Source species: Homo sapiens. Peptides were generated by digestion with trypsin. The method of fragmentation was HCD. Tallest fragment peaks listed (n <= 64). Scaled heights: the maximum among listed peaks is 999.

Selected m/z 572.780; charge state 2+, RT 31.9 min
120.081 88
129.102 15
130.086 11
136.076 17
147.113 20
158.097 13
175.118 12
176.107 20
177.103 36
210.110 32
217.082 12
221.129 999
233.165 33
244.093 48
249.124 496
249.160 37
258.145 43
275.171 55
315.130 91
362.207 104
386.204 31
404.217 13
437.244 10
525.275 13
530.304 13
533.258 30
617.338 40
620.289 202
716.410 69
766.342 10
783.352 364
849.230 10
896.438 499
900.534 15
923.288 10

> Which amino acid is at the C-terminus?
Lysine (K)

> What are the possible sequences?
* TFLYSEEQK 0.99

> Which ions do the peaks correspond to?
* 221.129 = a2
* 896.438 = y7
* 249.124 = b2
* 783.352 = y6
* 620.289 = y5
* 362.207 = b3
* 120.081 = imm(F)
* 275.171 = y2
* 258.145 = y2-NH3
* 386.204 = y3-H2O
* 533.258 = y4
* 147.113 = y1
* 136.076 = imm(Y)
* 129.102 = y1-H2O
* 404.217 = y3
* 525.275 = b4
* 217.082 = internal-SE
* 130.086 = y1-NH3

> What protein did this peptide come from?
Nitric oxide-associated protein 1 (NOA1, Q8NC60), residues 442 to 450.